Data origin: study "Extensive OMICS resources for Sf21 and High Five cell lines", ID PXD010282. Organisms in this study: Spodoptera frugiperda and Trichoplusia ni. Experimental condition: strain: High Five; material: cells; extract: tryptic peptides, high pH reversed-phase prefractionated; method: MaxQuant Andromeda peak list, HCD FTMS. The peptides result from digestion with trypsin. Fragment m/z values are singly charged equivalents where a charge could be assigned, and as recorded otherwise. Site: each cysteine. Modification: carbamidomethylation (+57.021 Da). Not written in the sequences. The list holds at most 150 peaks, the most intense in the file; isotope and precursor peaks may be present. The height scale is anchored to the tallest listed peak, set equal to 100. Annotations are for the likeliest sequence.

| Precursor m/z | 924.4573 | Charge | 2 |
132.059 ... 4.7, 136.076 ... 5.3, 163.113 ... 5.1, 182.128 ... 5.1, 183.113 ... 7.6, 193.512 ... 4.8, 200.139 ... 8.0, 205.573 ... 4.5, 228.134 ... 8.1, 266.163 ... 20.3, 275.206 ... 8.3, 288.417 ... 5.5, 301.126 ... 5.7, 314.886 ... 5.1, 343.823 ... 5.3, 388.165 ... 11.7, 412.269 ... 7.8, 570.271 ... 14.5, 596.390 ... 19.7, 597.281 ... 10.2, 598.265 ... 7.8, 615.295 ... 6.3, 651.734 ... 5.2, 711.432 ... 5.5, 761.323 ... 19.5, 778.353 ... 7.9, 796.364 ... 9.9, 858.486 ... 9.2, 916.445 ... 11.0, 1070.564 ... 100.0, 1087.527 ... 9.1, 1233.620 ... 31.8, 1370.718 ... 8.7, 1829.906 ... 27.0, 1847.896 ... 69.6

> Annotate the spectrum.
y2 at 275.206 | y3 at 412.269 | y5 at 596.390 | y7 at 858.486 | y9 at 1070.564 | y10 at 1233.620 | b2 at 228.134 | b5 at 615.295 | b6 at 778.353 | b5-H2O at 597.281 | b5-NH3 at 598.265 | b6-NH3 at 761.323 | a2 at 200.139 | int. HK at 266.163 | int. YSH at 388.165 | imm. Y at 136.076

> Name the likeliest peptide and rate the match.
{"QVYSHYPDFDLAHKK": "99%"}

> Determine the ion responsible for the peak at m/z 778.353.
The ion observed at m/z 778.353 is b6. It represents the first 6 residues (QVYSHY), charge 1+.

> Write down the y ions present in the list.
y2, y3, y5, y7, y9 and y10.